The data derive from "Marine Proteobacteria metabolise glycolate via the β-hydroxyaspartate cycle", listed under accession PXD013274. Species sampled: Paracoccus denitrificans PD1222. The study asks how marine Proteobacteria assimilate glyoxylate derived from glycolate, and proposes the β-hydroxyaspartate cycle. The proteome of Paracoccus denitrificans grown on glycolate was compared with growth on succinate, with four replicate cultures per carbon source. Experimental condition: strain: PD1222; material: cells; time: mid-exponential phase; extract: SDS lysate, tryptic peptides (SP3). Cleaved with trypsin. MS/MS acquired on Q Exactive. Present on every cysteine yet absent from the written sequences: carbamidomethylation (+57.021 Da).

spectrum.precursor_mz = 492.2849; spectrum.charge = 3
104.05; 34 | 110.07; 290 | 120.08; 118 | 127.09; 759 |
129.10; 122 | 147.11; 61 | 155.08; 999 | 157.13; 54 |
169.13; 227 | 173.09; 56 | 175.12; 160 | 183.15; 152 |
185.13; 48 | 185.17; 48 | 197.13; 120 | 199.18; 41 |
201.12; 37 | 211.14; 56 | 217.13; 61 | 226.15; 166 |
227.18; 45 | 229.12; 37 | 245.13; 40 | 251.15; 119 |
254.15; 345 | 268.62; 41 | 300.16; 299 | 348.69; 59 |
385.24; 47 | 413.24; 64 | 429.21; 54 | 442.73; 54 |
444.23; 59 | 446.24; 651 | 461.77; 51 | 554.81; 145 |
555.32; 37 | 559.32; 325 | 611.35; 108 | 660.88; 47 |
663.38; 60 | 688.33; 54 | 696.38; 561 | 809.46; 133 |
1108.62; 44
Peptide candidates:
1) GPVLADLLHLPSSR [confident, 99%]
PTMs: none; Chemical formula: C66H111N19O19; Monoisotopic mass: 1473.8304 Da; Mass error: +1.7 ppm; Bond coverage: 9 of 13; Organism: Paracoccus denitrificans; Order not fixed by the main ion series: G1-P2, A5-D6, P11-S13
Assigned peaks:
110.07 → Imm-H
127.09 → a2
155.08 → b2
157.13 → internal LA-CO
169.13 → internal PV-CO
175.12 → y1
183.15 → internal LP-CO
185.13 → internal LA
197.13 → internal PV
199.18 → internal LL-CO
201.12 → internal DL-CO
211.14 → internal LP
226.15 → a3
227.18 → internal LL
229.12 → internal DL
245.13 → y2-NH3
251.15 → internal LH
254.15 → b3
300.16 → internal LAD
348.69 → y6^2
413.24 → internal LADL
429.21 → y4-NH3
446.24 → y4
461.77 → y8^2
554.81 → y10^2
559.32 → y5
611.35 → y11^2
660.88 → y12^2
696.38 → y6
809.46 → y7
1108.62 → y10